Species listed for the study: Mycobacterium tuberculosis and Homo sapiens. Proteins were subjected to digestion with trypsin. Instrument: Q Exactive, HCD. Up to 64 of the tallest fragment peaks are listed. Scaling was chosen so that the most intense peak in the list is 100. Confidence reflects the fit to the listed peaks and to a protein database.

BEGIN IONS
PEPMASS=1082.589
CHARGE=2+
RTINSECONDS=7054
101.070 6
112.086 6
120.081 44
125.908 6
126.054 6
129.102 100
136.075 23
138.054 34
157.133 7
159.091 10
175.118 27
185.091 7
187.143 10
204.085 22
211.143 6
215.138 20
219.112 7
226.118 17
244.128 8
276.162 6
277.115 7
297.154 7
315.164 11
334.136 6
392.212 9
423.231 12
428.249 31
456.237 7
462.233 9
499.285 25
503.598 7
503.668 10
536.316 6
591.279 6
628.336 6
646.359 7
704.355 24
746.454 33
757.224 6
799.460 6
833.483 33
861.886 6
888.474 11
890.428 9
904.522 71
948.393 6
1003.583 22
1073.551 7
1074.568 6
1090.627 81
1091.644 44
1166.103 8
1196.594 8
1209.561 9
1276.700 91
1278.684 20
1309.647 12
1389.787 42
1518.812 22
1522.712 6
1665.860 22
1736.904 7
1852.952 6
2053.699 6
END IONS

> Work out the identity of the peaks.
[(112.086, "immonium R-NH3"), (120.081, "immonium F"), (157.133, "a(2)"), (159.091, "immonium W"), (175.118, "y(1)"), (185.091, "internal SP"), (211.143, "internal PL"), (219.112, "internal AF"), (244.128, "internal KD"), (276.162, "y(2)"), (277.115, "internal FE"), (315.164, "internal KDA"), (334.136, "internal DAF"), (423.231, "y(3)"), (428.249, "b(4)"), (462.233, "internal KDAF"), (499.285, "b(5)"), (536.316, "y(4)"), (628.336, "b(6)-H2O"), (646.359, "b(6)"), (746.454, "y(6)"), (833.483, "y(7)"), (888.474, "b(8)"), (904.522, "y(8)"), (1003.583, "y(9)"), (1074.568, "b(9)"), (1090.627, "y(10)"), (1276.700, "y(11)"), (1389.787, "y(12)"), (1518.812, "y(13)"), (1736.904, "y(15)")]

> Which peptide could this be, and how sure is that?
AIKDAFELWSVASPLIFTR (0.99)